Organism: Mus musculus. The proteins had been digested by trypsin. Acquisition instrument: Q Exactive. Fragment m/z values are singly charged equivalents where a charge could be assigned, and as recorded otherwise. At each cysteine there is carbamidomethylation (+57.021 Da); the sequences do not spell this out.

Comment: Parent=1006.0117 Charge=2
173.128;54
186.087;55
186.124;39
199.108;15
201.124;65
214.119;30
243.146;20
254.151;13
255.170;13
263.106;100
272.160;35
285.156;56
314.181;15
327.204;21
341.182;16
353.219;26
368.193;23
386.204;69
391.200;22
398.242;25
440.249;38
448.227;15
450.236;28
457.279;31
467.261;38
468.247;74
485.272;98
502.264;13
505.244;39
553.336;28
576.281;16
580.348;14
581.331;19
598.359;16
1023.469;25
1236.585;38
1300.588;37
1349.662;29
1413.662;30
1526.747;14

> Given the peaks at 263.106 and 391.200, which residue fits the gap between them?
Peak-to-peak difference 128.094; matches lysine (K), residue mass 128.095.

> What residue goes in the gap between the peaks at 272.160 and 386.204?
Subtraction gives 114.044, which matches the residue mass of asparagine (N) (114.043).

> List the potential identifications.
1. SLANVILGGYGTTSTAGGKPM(+15.99) - 95%

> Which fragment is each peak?
ion	m/z
y2	263.106
b5	485.272
b5-NH3	468.247
b4	386.204
b2	201.124
int(ANV)	285.156
int(AN)	186.087
a2	173.128
int(GK)	186.124
y5	505.244
y14-CH4SO	1236.585
b5-H2O	467.261
y14	1300.588
b3	272.160
a5	457.279
int(NV)	214.119
y15	1413.662
y15-CH4SO	1349.662
y11	1023.469
int(LANV)	398.242
b4-H2O	368.193
y3	391.200
y3-CH4SO	327.204
int(GGK)	243.146
b6-NH3	581.331
y6	576.281
b6	598.359
int(AGGK)	314.181
y2-CH4SO	199.108
y4	448.227
y16	1526.747
b6-H2O	580.348
b3-H2O	254.151

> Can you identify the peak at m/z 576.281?
Ion y6 is the peak at m/z 576.281: the last 6 residues (AGGKPM), charge 1+.

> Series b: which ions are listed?
b2, b3, b4, b5 and b6.

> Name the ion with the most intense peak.
The peak at m/z 263.106 is y2: the last 2 residues (PM), charge 1+.